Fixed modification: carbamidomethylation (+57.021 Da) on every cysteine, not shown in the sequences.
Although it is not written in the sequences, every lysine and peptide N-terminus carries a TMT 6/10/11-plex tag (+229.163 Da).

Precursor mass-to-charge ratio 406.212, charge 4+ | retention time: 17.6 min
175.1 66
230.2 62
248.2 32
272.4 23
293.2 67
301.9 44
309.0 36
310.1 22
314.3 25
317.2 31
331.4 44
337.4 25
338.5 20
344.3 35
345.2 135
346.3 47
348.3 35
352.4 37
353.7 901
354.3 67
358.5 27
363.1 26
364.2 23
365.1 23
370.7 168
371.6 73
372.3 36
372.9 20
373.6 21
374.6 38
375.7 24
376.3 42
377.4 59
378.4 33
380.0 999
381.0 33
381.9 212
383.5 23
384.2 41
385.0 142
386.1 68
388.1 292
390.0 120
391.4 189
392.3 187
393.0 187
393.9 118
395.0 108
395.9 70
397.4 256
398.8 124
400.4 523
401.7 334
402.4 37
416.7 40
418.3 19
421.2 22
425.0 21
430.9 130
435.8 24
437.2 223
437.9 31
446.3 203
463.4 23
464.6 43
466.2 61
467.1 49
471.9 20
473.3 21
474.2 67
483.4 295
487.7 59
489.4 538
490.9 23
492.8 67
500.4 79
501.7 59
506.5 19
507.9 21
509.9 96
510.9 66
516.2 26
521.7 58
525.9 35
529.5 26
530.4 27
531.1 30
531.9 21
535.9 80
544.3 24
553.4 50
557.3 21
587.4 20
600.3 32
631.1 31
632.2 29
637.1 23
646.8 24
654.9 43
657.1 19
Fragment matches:
p-18(4+) 401.7
b10(3+) 483.4
y6(2+) 381.9
b2 or y7(2+) 446.3
y9(3+) 393.0
b5(2+) 430.9
b7(2+) 509.9
y1 175.1
b1 317.2
Rank 1: SEREEASSWRR 98%
Modified residues: only the fixed ones | Molecular formula: C64[13C]4H109N22[15N]O23 | Bonds covered: 5 of 10 | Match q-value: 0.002 | Protein match: Eukaryotic translation initiation factor 3 subunit A (Eif3a, P23116) | Position in protein: 1266-1276 | Order not fixed by the main ion series: R3-E5, A6-S7, S8-R10

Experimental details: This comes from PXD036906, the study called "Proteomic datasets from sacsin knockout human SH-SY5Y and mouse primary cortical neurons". Derived from Mus musculus. The peptides come from proteins digested with trypsin. For these spectra the fragmentation method was CID. MS2 resolution: low (0.5 m/z tolerance).